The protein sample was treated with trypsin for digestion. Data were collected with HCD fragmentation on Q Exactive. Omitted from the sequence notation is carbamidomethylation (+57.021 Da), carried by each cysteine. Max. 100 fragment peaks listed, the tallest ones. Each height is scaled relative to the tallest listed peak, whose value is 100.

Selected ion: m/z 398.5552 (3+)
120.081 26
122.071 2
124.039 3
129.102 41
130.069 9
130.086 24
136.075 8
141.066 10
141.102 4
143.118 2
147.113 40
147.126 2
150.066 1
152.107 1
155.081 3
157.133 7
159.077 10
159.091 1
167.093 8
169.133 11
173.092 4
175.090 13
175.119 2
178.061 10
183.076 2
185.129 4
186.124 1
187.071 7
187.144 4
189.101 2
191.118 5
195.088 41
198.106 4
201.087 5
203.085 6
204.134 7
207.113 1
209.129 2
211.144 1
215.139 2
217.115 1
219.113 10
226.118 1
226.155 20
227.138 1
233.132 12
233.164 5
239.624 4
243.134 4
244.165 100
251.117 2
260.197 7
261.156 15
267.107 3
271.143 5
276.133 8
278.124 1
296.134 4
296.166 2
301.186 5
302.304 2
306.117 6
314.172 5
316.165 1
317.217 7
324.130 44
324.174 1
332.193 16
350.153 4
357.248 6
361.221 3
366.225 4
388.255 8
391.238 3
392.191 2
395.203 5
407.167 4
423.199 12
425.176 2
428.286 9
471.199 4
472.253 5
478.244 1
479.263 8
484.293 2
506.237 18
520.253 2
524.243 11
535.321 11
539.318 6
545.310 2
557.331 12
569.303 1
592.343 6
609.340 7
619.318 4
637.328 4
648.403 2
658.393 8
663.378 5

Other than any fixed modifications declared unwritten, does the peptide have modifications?
Negative.

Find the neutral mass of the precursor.
The expression (m/z − 1.00728) × 3 evaluates to 1192.644 Da.

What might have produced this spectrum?
1. GHEVTLEALPK 0.99

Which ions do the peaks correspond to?
y1 (147.113); y2 (244.165); y3 (357.248); y4 (428.286); y5 (557.331); b2 (195.088); b3 (324.130); b4 (423.199); b5 (524.243); b6 (637.328); y1-H2O (129.102); y1-NH3 (130.086); y2-H2O (226.155); y2-NH3 (227.138); y5-H2O (539.318); b3-H2O (306.117); b5-H2O (506.237); b6-H2O (619.318); a2 (167.093); a3 (296.134); a4 (395.203); int AL-CO (157.133); int EA-CO (173.092); int EA-H2O (183.076); int AL (185.129); int TL-CO (187.144); int EA (201.087); int LP (211.144); int TL (215.139); int LE (243.134); int HE (267.107); int LEA (314.172)

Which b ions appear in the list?
b2, b3, b4, b5 and b6.

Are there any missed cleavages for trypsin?
There are none.

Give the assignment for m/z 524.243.
You are looking at b5 at m/z 524.243, which corresponds to the first 5 residues (GHEVT), charge 1+.